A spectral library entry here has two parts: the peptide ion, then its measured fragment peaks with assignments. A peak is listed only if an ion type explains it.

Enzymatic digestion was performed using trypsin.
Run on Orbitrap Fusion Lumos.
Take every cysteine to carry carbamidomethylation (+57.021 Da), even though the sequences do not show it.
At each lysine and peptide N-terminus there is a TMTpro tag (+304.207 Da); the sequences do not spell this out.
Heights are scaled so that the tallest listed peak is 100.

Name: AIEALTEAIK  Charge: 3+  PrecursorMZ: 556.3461
1103.626 ... 2 = b8 | 1032.593 ... 3 = b7 |
1014.576 ... 1 = b7-H2O | 903.548 ... 4 = b6 |
885.536 ... 12 = b6-H2O | 865.532 ... 7 = y5 |
847.524 ... 1 = y5-H2O | 802.499 ... 26 = b5 |
774.503 ... 3 = a5 | 764.482 ... 12 = y4 |
746.472 ... 4 = y4-H2O | 689.415 ... 100 = b4 |
671.405 ... 3 = b4-H2O | 661.418 ... 4 = a4 |
635.441 ... 30 = y3 | 618.378 ... 66 = b3 |
590.384 ... 3 = a3 | 564.404 ... 46 = y2 |
489.336 ... 19 = b2 | 451.320 ... 93 = y1 |
433.273 ... 4 = y5++ | 376.251 ... 14 = b1 |
348.257 ... 2 = a1 | 305.214 ... 4 = cleaved tag |
302.134 ... 5 = int. TEA | 282.705 ... 3 = y2++ |
231.097 ... 8 = int. TE | 215.139 ... 2 = int. LT |
213.087 ... 5 = int. TE-H2O | 203.102 ... 3 = int. TE-CO |
201.086 ... 2 = int. EA | 197.128 ... 7 = int. LT-H2O |
173.092 ... 2 = int. EA-CO
Conf.: near certain, 99%

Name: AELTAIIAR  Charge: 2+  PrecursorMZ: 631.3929
903.545 ... 71 = b6 | 886.538 ... 26 = y8 |
790.462 ... 100 = b5 | 772.450 ... 17 = b5-H2O |
757.490 ... 45 = y7 | 719.423 ... 24 = b4 |
701.414 ... 20 = b4-H2O | 644.405 ... 17 = y6 |
618.380 ... 19 = b3 | 543.360 ... 11 = y5 |
505.293 ... 23 = b2 | 472.324 ... 9 = y4 |
376.251 ... 40 = b1 | 359.239 ... 10 = y3 |
342.214 ... 14 = y3-NH3 | 305.213 ... 21 = cleaved tag |
229.130 ... 15 = y2-NH3 | 175.119 ... 82 = y1
Conf.: near certain, 99%

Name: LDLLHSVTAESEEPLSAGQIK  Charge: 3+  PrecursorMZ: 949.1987
1729.886 ... 15 = b13 isotope | 1728.891 ... 9 = b13 |
1463.811 ... 9 = y11 isotope | 1462.811 ... 6 = y11 |
1383.772 ... 5 = b10 | 1254.733 ... 6 = b9 |
1246.732 ... 10 = y9 | 1236.723 ... 6 = b9-H2O |
1183.702 ... 6 = b8 | 1117.687 ... 71 = y8 |
1100.663 ... 5 = y8-NH3 | 1099.676 ... 6 = y8-H2O |
1082.647 ... 11 = b7 | 1064.638 ... 11 = b7-H2O |
1020.639 ... 9 = y7 | 1004.534 ... 6 = b16-H2O++ |
983.583 ... 15 = b6 | 970.016 ... 5 = b15++ |
965.577 ... 8 = b6-H2O | 913.976 ... 13 = b14++ isotope |
913.479 ... 11 = b14++ | 907.550 ... 62 = y6 |
896.551 ... 29 = b5 | 864.949 ... 64 = b13++ |
855.946 ... 12 = b13-H2O++ | 820.520 ... 44 = y5 |
800.429 ... 25 = b12++ | 791.424 ... 29 = b12-H2O++ |
759.492 ... 96 = b4 | 749.482 ... 78 = y4 |
735.907 ... 21 = b11++ | 726.903 ... 27 = b11-H2O++ |
692.462 ... 11 = y3 | 692.393 ... 51 = b10++ |
646.409 ... 41 = b3 | 627.871 ... 24 = b9++ |
618.866 ... 31 = b9-H2O++ | 592.352 ... 34 = b8++ |
583.347 ... 73 = b8-H2O++ | 564.403 ... 54 = y2 |
559.347 ... 25 = y8++ | 541.828 ... 24 = b7++ |
533.325 ... 75 = b2 | 532.824 ... 60 = b7-H2O++ |
492.295 ... 93 = b6++ | 483.290 ... 59 = b6-H2O++ |
451.319 ... 100 = y1 | 448.779 ... 62 = b5++ |
305.214 ... 12 = cleaved tag | 298.175 ... 9 = int. PLS |
280.164 ... 6 = int. PLS-H2O | 225.097 ... 5 = int. HS |
211.143 ... 8 = int. PL | 183.148 ... 10 = int. PL-CO |
110.071 ... 16 = Imm-H
Conf.: near certain, 99%

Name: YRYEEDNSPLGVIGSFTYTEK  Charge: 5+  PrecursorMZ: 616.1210
1361.632 ... 5 = b8 | 1274.598 ... 2 = b7 |
1160.550 ... 2 = b6 | 983.994 ... 5 = b15-H2O++ |
949.486 ... 4 = b14++ | 945.520 ... 7 = y5 |
927.510 ... 4 = y5-H2O | 920.970 ... 5 = b13++ |
864.431 ... 41 = b12++ | 844.473 ... 13 = y4 |
826.465 ... 6 = y4-H2O | 814.897 ... 100 = b11++ |
786.386 ... 22 = b10++ | 729.845 ... 8 = b9++ |
721.340 ... 4 = b9-H2O++ isotope | 720.839 ... 3 = b9-H2O++ |
681.409 ... 42 = y3 | 681.318 ... 93 = b8++ |
672.313 ... 38 = b8-H2O++ | 637.802 ... 35 = b7++ |
580.781 ... 24 = b6++ | 580.362 ... 44 = y2 |
562.352 ... 8 = y2-H2O | 523.265 ... 3 = b5++ |
464.259 ... 4 = y5-H2O++ | 451.320 ... 64 = y1 |
413.736 ... 4 = y4-H2O++ | 393.177 ... 5 = int. GSFT |
341.210 ... 3 = y3++ | 336.154 ... 2 = int. SFT |
318.145 ... 4 = int. SFT-H2O | 305.214 ... 4 = cleaved tag |
281.680 ... 6 = y2-H2O++ | 268.166 ... 4 = int. PLG |
265.118 ... 4 = int. TY | 249.123 ... 4 = int. FT |
237.123 ... 5 = int. TY-CO | 231.097 ... 4 = int. TE |
213.087 ... 5 = int. TE-H2O | 203.102 ... 5 = int. TE-CO |
136.076 ... 24 = Imm-Y | 120.081 ... 15 = Imm-F
Conf.: near certain, 99%

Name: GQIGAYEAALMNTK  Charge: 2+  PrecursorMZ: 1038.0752
1524.794 ... 15 = b12 isotope | 1523.782 ... 11 = b12 |
1472.773 ... 14 = y11 | 1409.740 ... 9 = b11 |
1344.709 ... 12 = y9 | 1278.703 ... 28 = b10 |
1182.662 ... 14 = y8 isotope | 1181.654 ... 14 = y8 |
1166.619 ... 59 = b9 isotope | 1165.617 ... 55 = b9 |
1094.573 ... 46 = b8 | 1052.608 ... 27 = y7 |
1029.567 ... 31 = precursor-NH3++ | 1023.544 ... 45 = b7 |
981.574 ... 29 = y6 | 910.537 ... 36 = y5 |
894.501 ... 39 = b6 | 866.499 ... 10 = a6 |
797.451 ... 61 = y4 | 780.432 ... 7 = y4-NH3 |
731.436 ... 63 = b5 | 703.442 ... 15 = a5 |
666.409 ... 73 = y3 | 660.401 ... 33 = b4 |
603.378 ... 69 = b3 | 575.382 ... 18 = a3 |
552.367 ... 56 = y2 | 490.293 ... 100 = b2 |
462.298 ... 24 = a2 | 451.320 ... 68 = y1 |
362.235 ... 42 = b1 | 305.213 ... 33 = cleaved tag
Conf.: near certain, 99%